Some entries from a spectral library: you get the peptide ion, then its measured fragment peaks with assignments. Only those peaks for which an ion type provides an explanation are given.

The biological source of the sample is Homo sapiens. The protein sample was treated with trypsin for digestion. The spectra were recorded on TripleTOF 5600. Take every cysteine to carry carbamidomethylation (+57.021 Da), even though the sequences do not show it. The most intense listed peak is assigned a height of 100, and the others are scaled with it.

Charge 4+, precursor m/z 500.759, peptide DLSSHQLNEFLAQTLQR
> 86.097 : 52 (Imm-L/I)
> 120.080 : 35 (Imm-F)
> 201.122 : 79 (a2)
> 229.115 : 27 (b2)
> 286.154 : 24 (y2-NH3)
> 303.177 : 18 (y2)
> 416.263 : 69 (y3)
> 517.312 : 100 (y4)
> 627.356 : 34 (y5-H2O)
> 628.339 : 30 (y5-NH3)
> 645.378 : 58 (y5)
> 668.301 : 20 (b6)
> 698.400 : 92 (y6-H2O)
> 699.366 : 17 (y6-NH3)
> 716.399 : 45 (y6)
> 811.468 : 29 (y7-H2O)
> 829.505 : 43 (y7)
> 895.434 : 20 (b8)
> 1024.475 : 51 (b9)
> 1171.535 : 44 (b10)
Chance of being right: 99%